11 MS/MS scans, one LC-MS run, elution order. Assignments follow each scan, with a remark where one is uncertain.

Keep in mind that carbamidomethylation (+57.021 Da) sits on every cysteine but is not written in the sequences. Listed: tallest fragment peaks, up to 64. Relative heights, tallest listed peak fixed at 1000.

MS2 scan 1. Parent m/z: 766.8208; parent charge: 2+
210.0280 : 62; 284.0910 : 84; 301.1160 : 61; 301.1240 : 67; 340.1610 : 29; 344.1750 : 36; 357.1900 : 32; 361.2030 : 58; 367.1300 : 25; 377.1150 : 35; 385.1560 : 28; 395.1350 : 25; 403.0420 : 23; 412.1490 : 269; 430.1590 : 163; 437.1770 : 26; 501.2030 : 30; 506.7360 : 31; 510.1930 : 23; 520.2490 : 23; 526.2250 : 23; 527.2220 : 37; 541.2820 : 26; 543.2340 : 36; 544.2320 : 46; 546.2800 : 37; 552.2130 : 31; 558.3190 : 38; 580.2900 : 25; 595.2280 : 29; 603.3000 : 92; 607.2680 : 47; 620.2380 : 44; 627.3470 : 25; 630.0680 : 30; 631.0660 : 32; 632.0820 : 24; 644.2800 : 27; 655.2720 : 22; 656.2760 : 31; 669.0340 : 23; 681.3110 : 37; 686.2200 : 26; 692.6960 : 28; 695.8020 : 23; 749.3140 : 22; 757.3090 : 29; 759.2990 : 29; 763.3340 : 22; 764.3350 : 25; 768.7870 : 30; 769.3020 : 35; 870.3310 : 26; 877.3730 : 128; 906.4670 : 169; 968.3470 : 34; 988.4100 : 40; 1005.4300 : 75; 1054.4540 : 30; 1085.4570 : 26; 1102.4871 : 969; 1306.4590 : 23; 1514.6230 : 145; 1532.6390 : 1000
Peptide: EN[Deamidated]GQPQNCGGQWR as its M+1 isotope, 0.85
Ions assigned: 284.09: b_3-H2O, 301.12: internal-N[Deamidated]GQ, 340.16: internal-PQN, 344.18: y_2-NH3, 361.20: y_2, 412.15: b_4-H2O, 430.16: b_4, 510.19: b_5-NH3, 543.23: y_9-NH3 2+, 546.28: y_4, 603.30: y_5, 607.27: y_10-NH3 2+, 644.28: y_11 2+, 655.27: b_6, 656.28: b_6 13C, 757.31: precursor-H2O 2+, 763.33: y_6, 764.34: y_6 13C, 769.30: b_7, 877.37: y_7, 968.35: b_9-H2O, 988.41: y_8-NH3, 1005.43: y_8, 1085.46: y_9-NH3, 1102.49: y_9

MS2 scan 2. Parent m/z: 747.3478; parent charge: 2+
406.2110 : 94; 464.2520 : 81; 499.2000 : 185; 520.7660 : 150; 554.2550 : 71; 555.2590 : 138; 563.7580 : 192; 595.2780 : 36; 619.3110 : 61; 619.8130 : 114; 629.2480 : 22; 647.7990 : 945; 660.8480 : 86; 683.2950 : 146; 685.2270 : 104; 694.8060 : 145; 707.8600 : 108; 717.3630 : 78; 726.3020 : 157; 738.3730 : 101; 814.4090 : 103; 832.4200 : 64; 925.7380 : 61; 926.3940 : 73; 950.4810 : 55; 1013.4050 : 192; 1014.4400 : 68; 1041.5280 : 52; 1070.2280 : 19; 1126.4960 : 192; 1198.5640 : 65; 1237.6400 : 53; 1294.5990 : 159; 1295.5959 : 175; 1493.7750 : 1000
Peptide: AQPALSNEEEYSR, 0.99
Ions assigned: 464.25: b_5-NH3, 554.26: y_4, 563.76: y_9 2+, 647.80: y_11 2+, 683.30: y_5, 926.39: y_7, 1013.41: y_8, 1126.50: y_9, 1294.60: y_11, 1295.60: y_11 13C

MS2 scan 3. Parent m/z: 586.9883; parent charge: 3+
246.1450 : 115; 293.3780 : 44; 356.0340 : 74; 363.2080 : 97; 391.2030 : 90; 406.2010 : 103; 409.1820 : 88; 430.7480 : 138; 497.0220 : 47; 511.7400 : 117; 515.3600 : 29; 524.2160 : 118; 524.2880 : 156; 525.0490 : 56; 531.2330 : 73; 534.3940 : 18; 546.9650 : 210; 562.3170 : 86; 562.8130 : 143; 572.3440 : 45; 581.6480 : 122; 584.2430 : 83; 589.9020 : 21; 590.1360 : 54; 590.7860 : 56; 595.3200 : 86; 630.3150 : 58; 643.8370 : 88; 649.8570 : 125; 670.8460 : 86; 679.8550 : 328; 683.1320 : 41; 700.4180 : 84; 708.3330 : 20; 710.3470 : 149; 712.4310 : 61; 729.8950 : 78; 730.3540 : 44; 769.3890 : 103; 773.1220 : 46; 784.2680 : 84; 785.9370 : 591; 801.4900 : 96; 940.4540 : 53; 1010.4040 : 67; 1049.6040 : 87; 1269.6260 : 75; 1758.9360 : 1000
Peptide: STLVGHDTFTKVKPSAA, 0.99
Ions assigned: 406.20: b_8 2+, 409.18: internal-VGHD, 524.29: y_15 3+, 572.34: y_6, 595.32: b_6, 643.84: b_12 2+, 670.85: y_13-H2O 2+, 679.86: y_13 2+, 710.35: b_7, 785.94: y_15 2+, 801.49: y_8, 940.45: b_9-H2O, 1049.60: y_10, 1269.63: b_12-NH3, 1758.94: precursor

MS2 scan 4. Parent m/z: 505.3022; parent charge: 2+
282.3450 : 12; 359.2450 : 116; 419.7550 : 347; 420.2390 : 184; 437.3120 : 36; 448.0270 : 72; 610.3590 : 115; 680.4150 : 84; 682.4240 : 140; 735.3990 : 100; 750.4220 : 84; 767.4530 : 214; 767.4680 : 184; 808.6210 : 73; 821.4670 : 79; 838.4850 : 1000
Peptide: GLASLAHIAR as its M+1 isotope, 0.85
Ions assigned: 359.25: y_3, 419.76: y_8 2+, 680.42: y_6, 750.42: y_7-NH3, 767.45: y_7, 821.47: y_8-NH3, 838.49: y_8

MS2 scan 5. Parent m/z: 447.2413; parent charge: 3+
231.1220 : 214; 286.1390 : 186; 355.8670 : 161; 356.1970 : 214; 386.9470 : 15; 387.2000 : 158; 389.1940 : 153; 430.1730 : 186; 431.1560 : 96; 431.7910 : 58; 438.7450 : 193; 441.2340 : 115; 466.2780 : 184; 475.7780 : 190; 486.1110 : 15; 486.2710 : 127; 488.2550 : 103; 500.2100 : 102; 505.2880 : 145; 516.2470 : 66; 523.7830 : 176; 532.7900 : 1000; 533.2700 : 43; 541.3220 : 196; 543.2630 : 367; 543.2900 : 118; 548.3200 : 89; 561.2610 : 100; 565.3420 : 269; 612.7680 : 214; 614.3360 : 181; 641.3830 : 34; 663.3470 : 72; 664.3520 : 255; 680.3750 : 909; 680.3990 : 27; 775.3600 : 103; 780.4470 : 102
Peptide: QFN[Deamidated]GLVDVYRK, 0.95
Ions assigned: 286.14: internal-N[Deamidated]GL, 430.17: b_4-H2O, 431.16: b_4-NH3, 441.23: precursor-H2O 3+, 466.28: y_3, 523.78: y_9-H2O 2+, 532.79: y_9 2+, 533.27: a_5, 543.26: b_5-H2O, 548.32: y_4-NH3, 561.26: b_5, 565.34: y_4, 663.35: y_5-NH3, 680.38: y_5, 775.36: b_7

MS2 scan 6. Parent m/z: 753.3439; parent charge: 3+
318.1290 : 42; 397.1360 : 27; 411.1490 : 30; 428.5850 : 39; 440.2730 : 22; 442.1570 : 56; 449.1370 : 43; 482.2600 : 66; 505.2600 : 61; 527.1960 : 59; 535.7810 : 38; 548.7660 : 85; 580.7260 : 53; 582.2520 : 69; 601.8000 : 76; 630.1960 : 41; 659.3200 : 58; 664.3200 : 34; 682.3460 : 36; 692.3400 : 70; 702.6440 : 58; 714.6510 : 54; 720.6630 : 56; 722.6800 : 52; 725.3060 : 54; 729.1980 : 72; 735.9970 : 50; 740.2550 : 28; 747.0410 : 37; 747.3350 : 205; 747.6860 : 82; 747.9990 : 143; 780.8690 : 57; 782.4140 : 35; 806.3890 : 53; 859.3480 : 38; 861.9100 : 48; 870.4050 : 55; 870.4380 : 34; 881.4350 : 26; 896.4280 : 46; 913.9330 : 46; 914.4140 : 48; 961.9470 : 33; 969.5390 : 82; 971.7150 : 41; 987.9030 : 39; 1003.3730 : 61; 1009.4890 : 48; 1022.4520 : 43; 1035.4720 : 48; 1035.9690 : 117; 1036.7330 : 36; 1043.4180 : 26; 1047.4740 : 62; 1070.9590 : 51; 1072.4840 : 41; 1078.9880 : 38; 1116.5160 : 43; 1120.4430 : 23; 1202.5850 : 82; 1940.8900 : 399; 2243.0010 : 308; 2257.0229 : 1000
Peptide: TSQ[Deamidated]NSELN[Deamidated]NMQDLVEDYKK, 0.25 or TSQ[Deamidated]NSELNN[Deamidated]MQDLVEDYKK, 0.25 or TSQ[Deamidated]NSELNNMQ[Deamidated]DLVEDYKK, 0.15 or TSQNSELN[Deamidated]N[Deamidated]MQDLVEDYKK, 0.05
Same sequence; the site is what is uncertain.
Ions assigned for the leading candidate: 318.13: b_3, 505.26: y_8 2+, 664.32: y_5-H2O, 682.35: y_5, 747.34: precursor-H2O 3+, 859.35: b_8-NH3, 861.91: y_14-NH3 2+, 870.41: y_14 2+, 913.93: y_15 2+, 961.95: y_16-H2O 2+, 1035.47: y_17 2+, 1078.99: y_18 2+, 1940.89: y_16

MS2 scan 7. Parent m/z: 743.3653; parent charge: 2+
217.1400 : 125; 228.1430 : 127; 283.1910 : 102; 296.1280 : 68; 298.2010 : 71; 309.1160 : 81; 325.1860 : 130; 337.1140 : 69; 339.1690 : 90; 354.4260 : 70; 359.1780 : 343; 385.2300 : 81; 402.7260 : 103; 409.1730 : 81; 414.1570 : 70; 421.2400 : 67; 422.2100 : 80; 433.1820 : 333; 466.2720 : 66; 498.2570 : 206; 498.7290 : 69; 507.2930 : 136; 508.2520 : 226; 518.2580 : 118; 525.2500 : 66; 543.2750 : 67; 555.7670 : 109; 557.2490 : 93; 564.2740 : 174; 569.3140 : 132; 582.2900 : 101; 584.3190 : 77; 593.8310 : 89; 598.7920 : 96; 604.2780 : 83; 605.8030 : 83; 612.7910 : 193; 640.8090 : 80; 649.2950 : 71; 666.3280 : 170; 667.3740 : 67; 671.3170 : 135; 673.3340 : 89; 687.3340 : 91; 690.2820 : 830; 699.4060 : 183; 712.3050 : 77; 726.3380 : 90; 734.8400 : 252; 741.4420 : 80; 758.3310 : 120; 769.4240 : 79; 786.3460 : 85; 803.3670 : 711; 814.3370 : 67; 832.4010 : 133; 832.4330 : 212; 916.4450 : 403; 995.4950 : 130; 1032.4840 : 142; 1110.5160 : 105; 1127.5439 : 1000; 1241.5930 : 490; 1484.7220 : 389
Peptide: MLNPNIIGAEHYN, 0.99
Ions assigned: 217.14: a_2, 296.13: y_2, 325.19: internal-LNP, 359.18: b_3, 433.18: y_3, 555.77: y_10-NH3 2+, 564.27: y_10 2+, 612.79: y_11-NH3 2+, 666.33: b_6-NH3, 690.28: y_6, 734.84: precursor-NH3 2+, 786.35: y_7-NH3, 803.37: y_7, 916.45: y_8, 1110.52: y_10-NH3, 1127.54: y_10, 1241.59: y_11

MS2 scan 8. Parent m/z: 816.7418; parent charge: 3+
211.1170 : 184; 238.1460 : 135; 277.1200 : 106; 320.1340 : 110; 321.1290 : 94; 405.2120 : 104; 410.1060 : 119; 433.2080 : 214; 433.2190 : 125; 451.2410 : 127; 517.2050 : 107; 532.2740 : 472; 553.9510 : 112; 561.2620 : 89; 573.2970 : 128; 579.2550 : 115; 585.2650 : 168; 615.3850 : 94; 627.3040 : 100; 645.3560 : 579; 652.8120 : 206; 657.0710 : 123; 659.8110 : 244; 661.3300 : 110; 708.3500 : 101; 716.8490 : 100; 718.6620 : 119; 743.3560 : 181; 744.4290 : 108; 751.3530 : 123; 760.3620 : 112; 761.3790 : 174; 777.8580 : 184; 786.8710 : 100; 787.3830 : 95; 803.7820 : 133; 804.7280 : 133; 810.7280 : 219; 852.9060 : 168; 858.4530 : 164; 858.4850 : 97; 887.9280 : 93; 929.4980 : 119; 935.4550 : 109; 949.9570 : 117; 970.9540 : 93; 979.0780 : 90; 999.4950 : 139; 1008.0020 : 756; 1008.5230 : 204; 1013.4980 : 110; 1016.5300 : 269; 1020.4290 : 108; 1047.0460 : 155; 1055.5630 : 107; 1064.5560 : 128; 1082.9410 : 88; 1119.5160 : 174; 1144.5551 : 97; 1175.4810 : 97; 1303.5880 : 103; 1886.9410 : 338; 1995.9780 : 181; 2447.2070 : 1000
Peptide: N[Deamidated]GFIQSLKDDPSQSANVLGEAQK as its M+1 isotope, 0.90
Ions assigned: 405.21: a_4, 433.21: b_4, 532.27: y_5, 561.26: b_5, 585.27: internal-PSQSAN, 645.36: y_6, 744.43: y_7, 751.35: b_14-NH3 2+, 761.38: b_7, 786.87: b_15-NH3 2+, 810.73: precursor-NH3 3+, 858.45: y_8, 929.50: y_9, 935.46: y_18-NH3 2+, 949.96: b_18-NH3 2+, 999.50: y_10-NH3, 1008.00: y_19 2+, 1016.53: y_10, 1055.56: y_20-H2O 2+, 1064.56: y_20 2+, 1119.52: b_10, 1886.94: y_18, 2447.21: precursor

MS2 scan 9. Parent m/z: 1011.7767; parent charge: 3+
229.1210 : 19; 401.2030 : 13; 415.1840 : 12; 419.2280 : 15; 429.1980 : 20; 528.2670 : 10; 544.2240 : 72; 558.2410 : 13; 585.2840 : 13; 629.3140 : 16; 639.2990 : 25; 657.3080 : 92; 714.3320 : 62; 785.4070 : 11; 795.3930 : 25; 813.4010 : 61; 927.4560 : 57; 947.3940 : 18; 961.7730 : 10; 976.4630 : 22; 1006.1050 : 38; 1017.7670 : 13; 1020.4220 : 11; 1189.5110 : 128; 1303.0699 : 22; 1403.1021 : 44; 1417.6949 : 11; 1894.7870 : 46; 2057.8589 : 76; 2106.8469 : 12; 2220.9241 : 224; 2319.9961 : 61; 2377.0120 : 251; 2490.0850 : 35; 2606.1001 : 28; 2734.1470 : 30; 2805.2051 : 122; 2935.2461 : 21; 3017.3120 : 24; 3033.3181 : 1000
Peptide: DLAELQEEHAEEEEQDVEPDTKMYR, 0.55
Ions assigned: 229.12: b_2, 401.20: a_4, 429.20: b_4, 795.39: y_6-H2O, 813.40: y_6, 1006.11: precursor-NH3 3+, 1303.07: y_21 2+, 1403.10: y_23 2+, 2106.85: b_18-NH3, 2220.92: b_19, 2734.15: y_22, 2805.21: y_23, 3033.32: precursor

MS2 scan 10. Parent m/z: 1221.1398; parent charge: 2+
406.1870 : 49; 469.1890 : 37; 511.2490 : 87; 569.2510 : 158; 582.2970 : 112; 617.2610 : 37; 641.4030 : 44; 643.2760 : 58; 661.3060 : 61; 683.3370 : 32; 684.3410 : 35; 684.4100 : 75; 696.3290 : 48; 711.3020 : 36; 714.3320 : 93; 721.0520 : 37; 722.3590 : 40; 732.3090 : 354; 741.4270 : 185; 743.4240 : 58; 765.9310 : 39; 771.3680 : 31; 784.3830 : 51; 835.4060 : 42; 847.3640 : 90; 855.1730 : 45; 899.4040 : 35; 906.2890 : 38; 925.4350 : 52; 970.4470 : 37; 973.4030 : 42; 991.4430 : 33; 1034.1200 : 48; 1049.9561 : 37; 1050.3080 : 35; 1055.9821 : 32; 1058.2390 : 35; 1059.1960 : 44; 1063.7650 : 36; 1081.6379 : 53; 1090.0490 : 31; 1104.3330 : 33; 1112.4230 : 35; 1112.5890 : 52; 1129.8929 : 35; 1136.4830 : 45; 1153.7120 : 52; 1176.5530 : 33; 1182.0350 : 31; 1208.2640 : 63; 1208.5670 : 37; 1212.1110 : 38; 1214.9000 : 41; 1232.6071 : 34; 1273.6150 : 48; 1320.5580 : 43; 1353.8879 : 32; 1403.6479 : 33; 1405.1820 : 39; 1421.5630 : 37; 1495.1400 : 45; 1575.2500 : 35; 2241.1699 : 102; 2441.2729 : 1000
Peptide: AEPAAAATTDAGFVSQVIGPVVDVR, 0.90
Ions assigned: 511.25: b_6, 582.30: b_7, 683.34: b_8, 684.41: y_6, 741.43: y_7, 784.38: b_9, 899.40: b_10, 970.45: b_11, 1081.64: y_10, 1112.59: y_23-NH3 2+, 1212.11: precursor-H2O 2+, 1273.62: b_14, 2241.17: y_23, 2441.27: precursor

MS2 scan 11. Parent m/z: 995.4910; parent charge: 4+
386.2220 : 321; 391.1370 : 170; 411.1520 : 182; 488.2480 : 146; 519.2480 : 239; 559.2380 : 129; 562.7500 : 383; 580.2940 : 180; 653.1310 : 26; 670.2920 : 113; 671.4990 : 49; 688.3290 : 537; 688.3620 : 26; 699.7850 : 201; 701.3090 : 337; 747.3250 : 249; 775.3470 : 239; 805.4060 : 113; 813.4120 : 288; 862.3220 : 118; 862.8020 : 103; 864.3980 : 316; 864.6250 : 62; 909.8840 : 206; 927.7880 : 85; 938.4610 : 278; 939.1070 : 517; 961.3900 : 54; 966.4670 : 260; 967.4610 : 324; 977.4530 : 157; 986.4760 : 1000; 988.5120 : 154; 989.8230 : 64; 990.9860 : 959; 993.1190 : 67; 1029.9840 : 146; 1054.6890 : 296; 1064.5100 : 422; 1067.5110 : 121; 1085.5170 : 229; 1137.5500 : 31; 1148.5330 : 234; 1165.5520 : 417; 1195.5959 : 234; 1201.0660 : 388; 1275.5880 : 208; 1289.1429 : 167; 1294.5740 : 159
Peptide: NAHSATTWSGQYVGGAEARINTQWLLTSGTTEANAWK as its M+1 isotope, 0.55
Ions assigned: 562.75: b_11-NH3 2+, 938.46: b_26 3+, 977.45: y_9, 990.99: precursor-NH3 4+, 1064.51: y_10, 1148.53: y_11-NH3, 1165.55: y_11, 1195.60: y_21 2+, 1201.07: b_23 2+

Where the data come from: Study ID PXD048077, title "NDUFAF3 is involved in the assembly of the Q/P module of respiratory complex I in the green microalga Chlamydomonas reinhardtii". The sample was obtained from Chlamydomonas reinhardtii. The study asks how mitochondrial complex I, including the ferredoxin bridge and carbonic anhydrase domain, is assembled in Chlamydomonas reinhardtii, focusing on the assembly factor NDUFAF3. Mitochondria from a strain with C-terminally 3xFLAG-tagged NDUFAF3 were used for anti-FLAG immunoprecipitations, compared with wild-type mitochondria. Protein G immunoprecipitations with or without TYKY antibodies were also run, and interacting proteins were identified by mass spectrometry. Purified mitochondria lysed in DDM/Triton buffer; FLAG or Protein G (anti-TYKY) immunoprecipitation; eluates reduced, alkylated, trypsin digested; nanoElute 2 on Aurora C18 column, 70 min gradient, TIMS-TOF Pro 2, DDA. Sample details: material: purified mitochondria; extract: immunoprecipitation eluate. Proteins were digested with trypsin. Measured on Q Exactive.